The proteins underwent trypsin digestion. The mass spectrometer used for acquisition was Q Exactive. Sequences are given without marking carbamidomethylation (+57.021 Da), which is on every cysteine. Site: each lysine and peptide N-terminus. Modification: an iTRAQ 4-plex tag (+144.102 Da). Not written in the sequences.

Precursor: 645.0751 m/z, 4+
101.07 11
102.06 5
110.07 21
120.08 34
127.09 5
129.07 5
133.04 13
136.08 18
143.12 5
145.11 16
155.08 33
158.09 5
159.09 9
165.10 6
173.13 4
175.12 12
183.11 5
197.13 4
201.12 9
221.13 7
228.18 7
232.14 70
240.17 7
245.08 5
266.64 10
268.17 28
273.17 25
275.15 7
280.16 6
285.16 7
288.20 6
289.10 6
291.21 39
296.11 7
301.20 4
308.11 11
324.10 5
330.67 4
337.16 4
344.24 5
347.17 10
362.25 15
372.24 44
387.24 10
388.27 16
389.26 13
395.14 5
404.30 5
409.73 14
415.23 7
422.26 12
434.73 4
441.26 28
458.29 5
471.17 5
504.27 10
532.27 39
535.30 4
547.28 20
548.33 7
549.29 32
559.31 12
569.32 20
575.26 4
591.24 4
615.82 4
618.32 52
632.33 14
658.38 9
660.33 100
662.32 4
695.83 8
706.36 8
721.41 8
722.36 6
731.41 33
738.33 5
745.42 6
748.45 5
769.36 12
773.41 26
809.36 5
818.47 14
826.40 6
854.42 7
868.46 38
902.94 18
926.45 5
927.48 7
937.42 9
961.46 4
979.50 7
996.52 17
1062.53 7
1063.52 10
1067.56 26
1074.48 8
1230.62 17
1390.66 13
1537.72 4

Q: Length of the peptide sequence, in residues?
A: Length: 21 residues.

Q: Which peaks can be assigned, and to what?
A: 101.07 imm. Q; 110.07 imm. H; 120.08 imm. F; 127.09 int(PG-CO); 133.04 imm. C(cam); 136.08 imm. Y; 145.11 intact tag; 155.08 int(PG); 158.09 y1-NH3; 173.13 int(SI-CO); 175.12 y1; 183.11 int(SI-H2O); 201.12 int(SI); 232.14 y2; 268.17 int(LPG); 273.17 b1; 289.10 int(CQ); 296.11 int(CY-CO); 308.11 int(FC); 324.10 int(CY); 337.16 int(AQH); 344.24 a2; 347.17 y3; 372.24 b2; 395.14 int(CYA); 415.23 int(PGLF); 434.73 y8++; 471.17 int(FCY); 504.27 a3; 532.27 b3; 547.28 y5; 575.26 int(PGLFC); 615.82 y11++; 618.32 y6; 632.33 a4; 660.33 b4; 695.83 y12++; 731.41 y7; 738.33 int(PGLFCY); 745.42 a5; 769.36 y13++; 773.41 b5; 854.42 y15++; 868.46 y8; 902.94 y16++; 927.48 b7; 979.50 y9-NH3; 996.52 y9; 1067.56 y10; 1230.62 y11; 1390.66 y12; 1537.72 y13

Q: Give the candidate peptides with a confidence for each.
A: QVCQLPGLFCYAQHIASIDGR (very high)

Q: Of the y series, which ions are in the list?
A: y1, y2, y3, y5, y6, y7, y8, y9, y10, y11, y12, y13, y15 and y16.